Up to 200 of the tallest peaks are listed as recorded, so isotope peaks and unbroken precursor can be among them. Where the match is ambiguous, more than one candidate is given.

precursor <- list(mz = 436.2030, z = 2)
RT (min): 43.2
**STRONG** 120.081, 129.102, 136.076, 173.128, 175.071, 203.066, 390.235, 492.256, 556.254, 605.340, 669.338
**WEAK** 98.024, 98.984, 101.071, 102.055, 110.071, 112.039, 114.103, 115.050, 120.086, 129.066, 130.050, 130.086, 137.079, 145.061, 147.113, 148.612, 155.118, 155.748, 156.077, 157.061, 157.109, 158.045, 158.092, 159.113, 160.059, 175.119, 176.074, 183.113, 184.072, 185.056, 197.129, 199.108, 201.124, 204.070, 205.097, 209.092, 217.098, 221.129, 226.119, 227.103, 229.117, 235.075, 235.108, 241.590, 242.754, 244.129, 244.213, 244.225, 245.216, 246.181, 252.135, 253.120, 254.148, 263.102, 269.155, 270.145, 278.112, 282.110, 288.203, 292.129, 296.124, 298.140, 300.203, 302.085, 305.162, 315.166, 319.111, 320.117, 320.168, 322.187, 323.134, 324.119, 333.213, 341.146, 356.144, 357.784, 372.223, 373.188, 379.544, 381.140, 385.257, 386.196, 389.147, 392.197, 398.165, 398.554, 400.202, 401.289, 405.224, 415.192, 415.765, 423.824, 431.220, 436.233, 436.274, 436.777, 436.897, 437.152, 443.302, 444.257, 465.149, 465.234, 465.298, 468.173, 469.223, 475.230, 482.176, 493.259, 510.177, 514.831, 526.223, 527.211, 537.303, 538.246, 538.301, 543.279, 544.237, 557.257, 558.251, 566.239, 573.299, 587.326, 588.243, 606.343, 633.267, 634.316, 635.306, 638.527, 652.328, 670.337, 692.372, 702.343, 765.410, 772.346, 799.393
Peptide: DSLSM(ox)FR - firm
Precursor mass error: +1.0 ppm | Explained intensity: 45% | Bond coverage: 5 of 6 | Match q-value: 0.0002 | Protein: WH2 domain-containing protein (EHI_016130, C4MAN6) | Taxon: Entamoeba histolytica | Measured neutral mass: 870.391 Da
Assignments:
120.081	immonium F
157.109	y1-H2O
158.092	y1-NH3
175.071	a2
175.119	y1
176.074	a2 M+1
185.056	b2-H2O
203.066	b2
204.070	b2 M+1
298.140	b3-H2O
305.162	y2-NH3
322.187	y2
405.224	y3-CH4SO
469.223	y3
492.256	y4-CH4SO
493.259	y4-CH4SO M+1
538.246	y4-H2O
556.254	y4
557.257	y4 M+1
605.340	y5-CH4SO
606.343	y5-CH4SO M+1
669.338	y5
670.337	y5 M+1
692.372	y6-CH4SO
Likely also present: NDKGEIDFGSVK, charge 3, m/z 436.89; its peaks: y1 147.113, y2 246.181, y3 333.213, y4 390.235, b4 415.192, y5 537.303, b5 544.237, y6 652.328, y7 765.410, b7 772.346

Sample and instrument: Species sampled: Entamoeba histolytica HM-1:IMSS. Recorded for this sample: strain: HM-1:IMSS; material: trophozoites; genotype: empty vector (pEhEx-HA mock); treatment: DSP crosslinking; medium: BIS medium; extract: anti-HA co-immunoprecipitation eluate. The proteins had been digested by trypsin. Acquisition was done on Orbitrap Fusion Lumos.